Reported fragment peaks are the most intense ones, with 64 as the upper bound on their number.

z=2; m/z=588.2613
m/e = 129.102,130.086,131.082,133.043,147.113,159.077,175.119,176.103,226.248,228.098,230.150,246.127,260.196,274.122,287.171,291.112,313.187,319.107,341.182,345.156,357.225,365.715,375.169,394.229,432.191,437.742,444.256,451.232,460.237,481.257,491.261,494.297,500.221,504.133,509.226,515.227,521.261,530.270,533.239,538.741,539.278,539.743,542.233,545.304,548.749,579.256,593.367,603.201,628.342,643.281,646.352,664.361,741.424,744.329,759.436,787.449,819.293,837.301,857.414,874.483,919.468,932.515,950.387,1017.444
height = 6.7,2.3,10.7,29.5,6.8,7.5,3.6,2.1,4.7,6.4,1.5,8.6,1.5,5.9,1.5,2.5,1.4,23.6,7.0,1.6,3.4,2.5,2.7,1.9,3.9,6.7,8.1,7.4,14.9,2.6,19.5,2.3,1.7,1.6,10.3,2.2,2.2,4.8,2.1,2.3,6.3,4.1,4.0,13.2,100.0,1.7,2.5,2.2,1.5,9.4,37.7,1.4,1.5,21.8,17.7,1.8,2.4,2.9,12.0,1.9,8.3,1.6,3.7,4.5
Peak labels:
- 175.119: y(1) +R
- 542.233: y(4) +SLS(ph)
- 643.281: y(5) +T
- 744.329: y(6) +T
- 857.414: y(7) +L
- 1017.444: y(8) +C(cam)
- 509.226: y(8)^2
- 159.077: b(2) +SA
- 319.107: b(3) +C(cam)
- 432.191: b(4) +L
- 533.239: b(5) +T
- 357.225: y(3)-H3PO4
- 444.256: y(4)-H3PO4
- 545.304: y(5)-H3PO4
- 646.352: y(6)-H3PO4
- 759.436: y(7)-H3PO4
- 919.468: y(8)-H3PO4
- 460.237: y(8)-H3PO4^2
- 500.221: y(8)-H2O^2
- 515.227: b(5)-H2O
- 131.082: a(2)
- 291.112: a(3)
- 579.256: parent-H2O^2
- 246.127: internal-C(cam)L-CO
- 274.122: internal-C(cam)L
- 375.169: internal-C(cam)LT
- 133.043: imm C(cam)
Match: SAC(cam)LTTSLS(ph)R - probable; else SAC(cam)LTTS(ph)LSR - unlikely
PTMs: carbamidomethylation on C3 and phosphorylation on S9; Chemical formula: C43H79N14O20PS; Theoretical neutral mass: 1174.5053 Da; Explained intensity: 54%; Observed mass: 1174.508 Da; Residues the ladder does not order: S1-A2, S7-S9

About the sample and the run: This sample is of Arabidopsis thaliana origin. Sample conditions: strain: Col-0; genotype: wild type; material: shoot; treatment: abscisic acid (ABA); dose: 50 µM; time: 90 min; extract: phosphopeptide enrichment (HAMMOC). Peptides were produced with trypsin as the protease. Instrument = Q Exactive; fragmentation = HCD.